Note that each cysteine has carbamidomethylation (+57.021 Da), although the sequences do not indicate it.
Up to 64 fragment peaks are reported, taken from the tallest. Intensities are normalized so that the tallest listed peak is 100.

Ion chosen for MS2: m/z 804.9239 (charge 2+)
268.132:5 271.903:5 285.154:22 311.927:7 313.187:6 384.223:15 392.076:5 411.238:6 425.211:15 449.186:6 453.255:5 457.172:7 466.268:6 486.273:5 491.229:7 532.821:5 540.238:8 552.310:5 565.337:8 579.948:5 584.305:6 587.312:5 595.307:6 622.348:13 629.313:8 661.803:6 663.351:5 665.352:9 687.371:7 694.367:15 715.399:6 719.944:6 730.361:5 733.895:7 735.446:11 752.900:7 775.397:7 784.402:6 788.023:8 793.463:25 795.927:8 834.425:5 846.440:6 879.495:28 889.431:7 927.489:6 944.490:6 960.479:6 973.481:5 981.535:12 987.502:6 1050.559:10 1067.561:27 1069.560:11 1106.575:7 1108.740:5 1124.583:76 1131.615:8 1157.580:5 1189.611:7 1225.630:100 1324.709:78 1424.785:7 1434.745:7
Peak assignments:
1225.630	y13
1324.709	y14
1124.583	y12
879.495	y9
1067.561	y11
285.154	b3
384.223	b4
622.348	y6
735.446	y7
1050.559	y11-NH3
629.313	b7
795.927	precursor-H2O²⁺
565.337	y5
1106.575	y12-H2O
987.502	b11
730.361	b8
268.132	b3-NH3
First choice: NAVVTGSTSGIGLAYAK
Probability: 99%
Monoisotopic mass: 1607.8519 Da | Error: -11.6 ppm | Intensity explained: 56% | Precursor neutral mass: 1607.833 Da | Stretches of unproven order: N1-V3, S9-G10, L13-K17

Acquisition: Proteolytic enzyme: trypsin. Acquisition instrument: timsTOF Pro.